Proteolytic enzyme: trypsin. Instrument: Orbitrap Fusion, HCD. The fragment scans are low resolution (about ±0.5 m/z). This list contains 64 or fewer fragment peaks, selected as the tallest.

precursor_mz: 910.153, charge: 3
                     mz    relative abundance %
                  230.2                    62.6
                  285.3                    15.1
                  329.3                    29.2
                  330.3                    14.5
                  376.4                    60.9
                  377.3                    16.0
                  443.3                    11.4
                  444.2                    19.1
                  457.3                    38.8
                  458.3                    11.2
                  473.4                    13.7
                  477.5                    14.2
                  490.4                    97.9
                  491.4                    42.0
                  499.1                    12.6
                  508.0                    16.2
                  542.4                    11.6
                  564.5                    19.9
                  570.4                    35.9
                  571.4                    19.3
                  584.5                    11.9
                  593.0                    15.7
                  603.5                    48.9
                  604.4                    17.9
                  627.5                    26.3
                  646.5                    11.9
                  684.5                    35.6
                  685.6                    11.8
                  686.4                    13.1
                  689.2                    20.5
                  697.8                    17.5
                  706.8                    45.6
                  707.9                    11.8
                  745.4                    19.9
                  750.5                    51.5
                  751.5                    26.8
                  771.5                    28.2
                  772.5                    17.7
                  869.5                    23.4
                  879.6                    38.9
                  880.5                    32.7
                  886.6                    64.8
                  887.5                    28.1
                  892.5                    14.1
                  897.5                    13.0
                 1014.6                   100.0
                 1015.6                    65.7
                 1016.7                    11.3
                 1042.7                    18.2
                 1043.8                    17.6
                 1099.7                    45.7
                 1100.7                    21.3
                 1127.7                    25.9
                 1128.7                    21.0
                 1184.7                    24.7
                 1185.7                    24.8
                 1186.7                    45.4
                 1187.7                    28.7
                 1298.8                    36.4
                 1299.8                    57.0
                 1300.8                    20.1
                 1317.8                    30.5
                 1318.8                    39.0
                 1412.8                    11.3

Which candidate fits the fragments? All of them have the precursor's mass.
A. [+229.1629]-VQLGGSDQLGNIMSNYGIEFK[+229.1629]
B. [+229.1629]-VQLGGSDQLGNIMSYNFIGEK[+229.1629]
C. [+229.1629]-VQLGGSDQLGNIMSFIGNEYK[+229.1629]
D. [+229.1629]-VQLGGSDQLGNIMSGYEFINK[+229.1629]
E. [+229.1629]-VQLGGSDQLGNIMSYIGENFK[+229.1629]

The answer is D. Looking at matched b and y ions, we get 16 for A, 16 for B, 16 for C, 20 for D and 16 for E.

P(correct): 99%
Fragment assignments: 376.4 is y1; 490.4 is y2; 603.5 is y3; 750.5 is y4; 879.6 is y5; 1042.7 is y6; 1099.7 is y7; 1186.7 is y8; 1317.8 is y9; 329.3 is b1; 457.3 is b2; 570.4 is b3; 627.5 is b4; 684.5 is b5; 771.5 is b6; 886.6 is b7; 1014.6 is b8; 508.0 is b8^2+; 1127.7 is b9; 564.5 is b9^2+; 1184.7 is b10; 593.0 is b10^2+; 1298.8 is b11; 706.8 is b12^2+; 473.4 is y2-NH3; 1299.8 is y9-H2O; 1412.8 is y10-H2O; 869.5 is b7-NH3; 542.4 is a3; 377.3 is y1 isotope; 458.3 is b2 isotope; 491.4 is y2 isotope; 604.4 is y3 isotope; 685.6 is b5 isotope; 751.5 is y4 isotope; 772.5 is b6 isotope; 887.5 is b7 isotope; 1015.6 is b8 isotope; 1100.7 is y7 isotope; 1128.7 is b9 isotope; 1187.7 is y8 isotope; 1300.8 is y9-H2O isotope